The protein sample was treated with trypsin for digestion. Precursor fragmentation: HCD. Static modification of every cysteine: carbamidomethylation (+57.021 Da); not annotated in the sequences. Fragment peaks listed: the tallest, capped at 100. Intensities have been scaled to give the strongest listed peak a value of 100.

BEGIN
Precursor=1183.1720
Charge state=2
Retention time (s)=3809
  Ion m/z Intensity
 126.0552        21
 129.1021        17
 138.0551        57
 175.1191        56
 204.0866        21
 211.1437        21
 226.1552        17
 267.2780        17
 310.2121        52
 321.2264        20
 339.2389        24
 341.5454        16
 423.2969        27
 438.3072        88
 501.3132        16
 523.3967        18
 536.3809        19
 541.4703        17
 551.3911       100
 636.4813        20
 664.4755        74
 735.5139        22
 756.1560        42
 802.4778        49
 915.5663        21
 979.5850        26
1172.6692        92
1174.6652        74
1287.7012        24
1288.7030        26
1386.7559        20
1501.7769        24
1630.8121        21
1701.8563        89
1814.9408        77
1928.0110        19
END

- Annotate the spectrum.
  175.1191 -> y1 +R, 501.3132 -> y4 +VLN, 802.4778 -> y7 +STL, 915.5663 -> y8 +L, 1172.6692 -> y11 +GEA, 1287.7012 -> y12 +D, 1386.7559 -> y13 +V, 1501.7769 -> y14 +D, 1630.8121 -> y15 +E, 1701.8563 -> y16 +A, 1814.9408 -> y17 +I, 1928.0110 -> y18 +I, 226.1552 -> b2 +KP, 339.2389 -> b3 +L, 438.3072 -> b4 +V, 551.3911 -> b5 +I, 664.4755 -> b6 +I, 735.5139 -> b7 +A, 979.5850 -> b9 +ED, 321.2264 -> b3-H2O, 523.3967 -> a5, 636.4813 -> a6, 1174.6652 -> p-NH3(2+), 211.1437 -> int(PL), 310.2121 -> int(PLV), 423.2969 -> int(PLVI), 536.3809 -> int(PLVII), 1288.7030 -> y12 isotope

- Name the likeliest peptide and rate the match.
  KPLVIIAEDVDGEALSTLVLNR
How sure: 99%

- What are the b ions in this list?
  b2, b3, b4, b5, b6, b7 and b9.

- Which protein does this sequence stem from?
  60 kDa heat shock protein, mitochondrial (HSPD1, P10809, Homo sapiens), residues 269 to 290.

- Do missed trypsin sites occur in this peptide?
  The peptide contains none.